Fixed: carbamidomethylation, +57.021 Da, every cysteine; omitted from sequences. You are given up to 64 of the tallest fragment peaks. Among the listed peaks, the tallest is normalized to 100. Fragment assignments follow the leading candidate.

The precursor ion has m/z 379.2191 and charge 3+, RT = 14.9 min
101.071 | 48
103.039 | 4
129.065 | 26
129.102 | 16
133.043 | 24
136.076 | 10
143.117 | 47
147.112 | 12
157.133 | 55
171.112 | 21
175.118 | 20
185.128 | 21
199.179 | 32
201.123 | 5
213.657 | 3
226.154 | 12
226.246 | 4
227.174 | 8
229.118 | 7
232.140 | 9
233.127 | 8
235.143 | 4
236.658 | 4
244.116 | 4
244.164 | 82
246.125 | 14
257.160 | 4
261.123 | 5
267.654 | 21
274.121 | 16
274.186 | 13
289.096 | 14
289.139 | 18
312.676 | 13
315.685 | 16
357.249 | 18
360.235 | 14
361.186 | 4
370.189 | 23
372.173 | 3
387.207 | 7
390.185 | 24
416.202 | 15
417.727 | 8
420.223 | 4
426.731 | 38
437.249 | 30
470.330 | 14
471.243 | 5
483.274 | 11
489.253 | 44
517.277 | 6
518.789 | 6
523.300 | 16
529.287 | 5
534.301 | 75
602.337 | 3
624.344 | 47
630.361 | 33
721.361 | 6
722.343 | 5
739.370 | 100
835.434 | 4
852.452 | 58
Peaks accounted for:
* 175.12 = y1
* 232.14 = y2
* 360.24 = y3
* 523.30 = y4
* 624.34 = y5
* 312.68 = y5^2+
* 739.37 = y6
* 370.19 = y6^2+
* 852.45 = y7
* 426.73 = y7^2+
* 483.27 = y8^2+
* 518.79 = y9^2+
* 171.11 = b2
* 721.36 = y6-H2O
* 722.34 = y6-NH3
* 361.19 = y6-H2O^2+
* 835.43 = y7-NH3
* 417.73 = y7-H2O^2+
* 143.12 = a2
* 136.08 = imm(Y)
Leading candidate: VAIIDTYKGR, probability 0.99
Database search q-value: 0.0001; Stretches of unproven order: none
Probable co-eluting peptide: GACLLPK (2+), giving b2 129.07, y1 147.11, y2 244.16, b3 289.10, y3 357.25, y4 470.33, y5 630.36

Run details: The protease used was trypsin. Instrument of acquisition: Orbitrap Exploris 480.